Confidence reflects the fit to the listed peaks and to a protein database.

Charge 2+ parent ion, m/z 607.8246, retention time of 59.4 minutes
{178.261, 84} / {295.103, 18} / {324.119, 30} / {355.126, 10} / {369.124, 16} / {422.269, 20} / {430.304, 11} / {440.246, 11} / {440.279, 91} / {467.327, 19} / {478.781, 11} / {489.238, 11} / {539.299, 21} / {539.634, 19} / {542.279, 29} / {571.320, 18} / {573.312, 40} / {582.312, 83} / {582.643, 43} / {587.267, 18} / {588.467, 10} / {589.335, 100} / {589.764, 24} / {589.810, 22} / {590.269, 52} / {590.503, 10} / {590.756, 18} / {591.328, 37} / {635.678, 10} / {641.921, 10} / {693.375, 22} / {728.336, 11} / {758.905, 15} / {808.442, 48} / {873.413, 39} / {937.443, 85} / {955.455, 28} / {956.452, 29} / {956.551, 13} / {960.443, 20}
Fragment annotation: {"430.304": "y4", "956.551": "y8", "478.781": "y8++", "955.455": "b8", "542.279": "b9++", "937.443": "b8-H2O", "956.452": "b8 iso1"}
First choice: EEIEHFGIKI 90%
Modifications: none; Elemental formula: C56H87N13O17; Monoisotopic mass: 1213.6343 Da; Mass error: +0.3 ppm; Share of listed intensity explained: 17%; Backbone bonds with an ion: 4 of 9; Order not shown by the fragments: I3-F6, G7-I8

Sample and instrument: Material from Homo sapiens was analysed. Recorded for this sample: material: brain tumor tissue; clinical group: medulloblastoma; extract: HLA class I immunoprecipitation (W6/32). Digestion: none; peptides measured without protease treatment. Run on Orbitrap Fusion Lumos, fragmented with CID.